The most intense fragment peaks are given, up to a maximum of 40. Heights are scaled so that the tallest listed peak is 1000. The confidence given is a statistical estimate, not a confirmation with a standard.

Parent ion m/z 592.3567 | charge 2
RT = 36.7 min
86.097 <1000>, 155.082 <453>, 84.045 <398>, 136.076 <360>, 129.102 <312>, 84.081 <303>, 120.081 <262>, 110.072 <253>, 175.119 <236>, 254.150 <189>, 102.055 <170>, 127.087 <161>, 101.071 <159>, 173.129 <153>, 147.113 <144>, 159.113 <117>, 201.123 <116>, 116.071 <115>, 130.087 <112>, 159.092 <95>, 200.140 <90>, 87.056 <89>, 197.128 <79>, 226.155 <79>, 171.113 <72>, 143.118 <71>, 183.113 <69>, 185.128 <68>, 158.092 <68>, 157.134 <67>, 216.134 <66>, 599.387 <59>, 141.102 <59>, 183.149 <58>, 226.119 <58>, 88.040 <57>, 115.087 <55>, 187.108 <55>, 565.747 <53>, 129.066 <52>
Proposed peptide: PGVIGSVVQTVK - speculative
Neutral mass: 1182.699 Da
Fragment ions: y1 147.113; b2 155.082; b3 254.150; y1-H2O 129.102; y1-NH3 130.087; a2 127.087; a3 226.155; immonium Q-NH3 84.045; immonium K-NH3 84.081; immonium L/I 86.097; immonium Q 101.071

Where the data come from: The protease used was trypsin. Fragmentation = HCD.